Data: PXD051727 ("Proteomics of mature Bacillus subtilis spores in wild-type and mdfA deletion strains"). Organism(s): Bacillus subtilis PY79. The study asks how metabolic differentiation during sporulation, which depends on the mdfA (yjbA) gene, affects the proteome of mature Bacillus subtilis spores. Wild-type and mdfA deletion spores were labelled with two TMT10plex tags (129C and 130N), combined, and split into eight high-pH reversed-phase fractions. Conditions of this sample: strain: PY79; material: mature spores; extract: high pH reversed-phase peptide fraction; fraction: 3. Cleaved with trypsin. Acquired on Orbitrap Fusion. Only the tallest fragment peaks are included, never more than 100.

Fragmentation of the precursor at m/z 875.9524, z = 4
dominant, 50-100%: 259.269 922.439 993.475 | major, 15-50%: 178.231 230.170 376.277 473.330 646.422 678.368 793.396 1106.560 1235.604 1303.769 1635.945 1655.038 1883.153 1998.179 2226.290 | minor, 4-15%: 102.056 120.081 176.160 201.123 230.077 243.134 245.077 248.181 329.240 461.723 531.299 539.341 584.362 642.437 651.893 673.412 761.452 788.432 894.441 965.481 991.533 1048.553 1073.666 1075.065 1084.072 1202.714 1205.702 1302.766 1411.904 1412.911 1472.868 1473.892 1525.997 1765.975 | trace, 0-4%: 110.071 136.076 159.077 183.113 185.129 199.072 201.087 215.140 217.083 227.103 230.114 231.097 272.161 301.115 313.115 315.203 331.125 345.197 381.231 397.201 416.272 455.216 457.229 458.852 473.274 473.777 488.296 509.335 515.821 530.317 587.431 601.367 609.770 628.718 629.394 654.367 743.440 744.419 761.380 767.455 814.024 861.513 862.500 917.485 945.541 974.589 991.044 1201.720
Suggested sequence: [+229.1629]-VSDFDEALEVAN[+0.9840]N[+0.9840]TEYGLTGAVITNNRK[+229.1629] [0.70]; alternatively [+229.1629]-VSDFDEALEVANN[+0.9840]TEYGLTGAVITN[+0.9840]NRK[+229.1629] [0.05]; alternatively [+229.1629]-VSDFDEALEVAN[+0.9840]NTEYGLTGAVITN[+0.9840]NRK[+229.1629] [0.05]; alternatively none of these [0.20]
Observed mass: 3499.780 Da
Annotation (first sequence):
| m/z | ion |
|---|---|
| 102.056 | imm(E) |
| 120.081 | imm(F) |
| 136.076 | imm(Y) |
| 159.077 | internal TG |
| 185.129 | internal AL |
| 199.072 | internal N[+0.9840]T-H2O |
| 201.087 | internal EA |
| 215.140 | internal LT |
| 217.083 | internal N[+0.9840]T |
| 230.114 | internal TGA |
| 230.170 | intact tag |
| 231.097 | internal TE |
| 243.134 | internal LE |
| 245.077 | internal DE |
| 272.161 | internal GLT |
| 315.203 | y3-NH3²⁺ |
| 329.240 | b1 |
| 376.277 | y1 |
| 416.272 | b2 |
| 531.299 | b3 |
| 601.367 | y9²⁺ |
| 629.394 | y3-NH3 |
| 646.422 | y3 |
| 651.893 | y10²⁺ |
| 678.368 | b4 |
| 743.440 | y4-NH3 |
| 793.396 | b5 |
| 861.513 | y5 |
| 894.441 | a6 |
| 922.439 | b6 |
| 965.481 | a7 |
| 974.589 | y6 |
| 991.044 | y16²⁺ |
| 993.475 | b7 |
| 1048.553 | y17²⁺ |
| 1073.666 | y7 |
| 1075.065 | y18-H2O²⁺ |
| 1084.072 | y18²⁺ |
| 1106.560 | b8 |
| 1201.720 | y9 |
| 1235.604 | b9 |
| 1302.766 | y10 |
| 1303.769 | y10+i |
| 1472.868 | y12 |
| 1635.945 | y13 |